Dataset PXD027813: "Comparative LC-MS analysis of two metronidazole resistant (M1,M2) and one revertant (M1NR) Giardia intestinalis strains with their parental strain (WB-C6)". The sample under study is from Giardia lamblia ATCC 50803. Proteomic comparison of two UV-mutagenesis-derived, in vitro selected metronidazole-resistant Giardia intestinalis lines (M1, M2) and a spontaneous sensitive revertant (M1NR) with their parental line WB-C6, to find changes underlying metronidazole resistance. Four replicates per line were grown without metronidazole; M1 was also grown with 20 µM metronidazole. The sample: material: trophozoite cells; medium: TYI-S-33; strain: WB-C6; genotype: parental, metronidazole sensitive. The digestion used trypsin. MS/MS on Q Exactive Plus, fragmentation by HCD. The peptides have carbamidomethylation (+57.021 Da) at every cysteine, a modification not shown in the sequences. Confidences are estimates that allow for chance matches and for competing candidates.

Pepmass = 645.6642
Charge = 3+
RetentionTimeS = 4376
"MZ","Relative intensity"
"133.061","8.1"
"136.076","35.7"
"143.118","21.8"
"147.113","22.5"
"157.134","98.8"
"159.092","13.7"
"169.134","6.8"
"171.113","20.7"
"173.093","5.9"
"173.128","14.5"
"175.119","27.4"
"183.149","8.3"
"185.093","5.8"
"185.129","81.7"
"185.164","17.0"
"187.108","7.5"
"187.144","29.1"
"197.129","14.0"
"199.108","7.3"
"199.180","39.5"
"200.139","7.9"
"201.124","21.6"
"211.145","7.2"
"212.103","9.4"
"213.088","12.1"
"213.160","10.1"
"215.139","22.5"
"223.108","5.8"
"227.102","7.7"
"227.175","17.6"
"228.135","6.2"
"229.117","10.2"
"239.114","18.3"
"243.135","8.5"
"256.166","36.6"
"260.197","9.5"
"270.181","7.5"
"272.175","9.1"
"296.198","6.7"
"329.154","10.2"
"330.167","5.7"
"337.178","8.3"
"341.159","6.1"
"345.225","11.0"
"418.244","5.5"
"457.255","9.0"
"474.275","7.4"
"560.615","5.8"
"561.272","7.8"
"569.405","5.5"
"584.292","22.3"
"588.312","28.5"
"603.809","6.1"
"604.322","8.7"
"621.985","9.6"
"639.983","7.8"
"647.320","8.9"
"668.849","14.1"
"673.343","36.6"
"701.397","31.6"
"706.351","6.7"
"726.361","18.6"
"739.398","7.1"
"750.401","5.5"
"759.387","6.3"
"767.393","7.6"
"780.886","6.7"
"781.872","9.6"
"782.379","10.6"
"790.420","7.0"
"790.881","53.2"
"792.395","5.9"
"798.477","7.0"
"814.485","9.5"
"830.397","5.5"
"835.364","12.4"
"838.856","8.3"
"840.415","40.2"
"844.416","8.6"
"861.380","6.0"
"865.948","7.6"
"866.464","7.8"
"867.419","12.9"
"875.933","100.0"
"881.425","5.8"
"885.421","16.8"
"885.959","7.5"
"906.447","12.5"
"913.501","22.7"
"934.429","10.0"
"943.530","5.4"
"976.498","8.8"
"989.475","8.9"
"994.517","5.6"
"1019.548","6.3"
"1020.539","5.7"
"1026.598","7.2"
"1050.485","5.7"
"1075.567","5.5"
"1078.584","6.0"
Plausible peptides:
- ALAVEDEKNEILNEVAR with a sodium ion in place of a proton (+21.982 Da) (unlocalised) (90%)
Measured neutral mass: 1933.971 Da
Assigned peaks:
* 143.12 = internal AV-CO
* 157.13 = a2
* 171.11 = internal AV
* 175.12 = y1
* 185.13 = b2
* 199.18 = internal IL-CO
* 200.14 = internal LN-CO
* 201.12 = internal VE-CO
* 215.14 = internal EI-CO
* 227.18 = internal IL
* 228.14 = internal LN
* 229.12 = internal VE
* 243.14 = internal EI
* 256.17 = b3
* 345.23 = y3
* 560.62 = y14^3+
* 584.29 = y15^3+
* 588.31 = y5
* 621.99 = y16^3+
* 668.85 = y11^2+
* 701.40 = y6
* 726.36 = y12^2+
* 781.87 = y13-H2O^2+
* 782.38 = y13-H2O^2+ iso1
* 790.88 = y13^2+
* 814.49 = y7
* 840.42 = y14^2+
* 867.42 = y15-NH3^2+
* 875.93 = y15^2+
* 943.53 = y8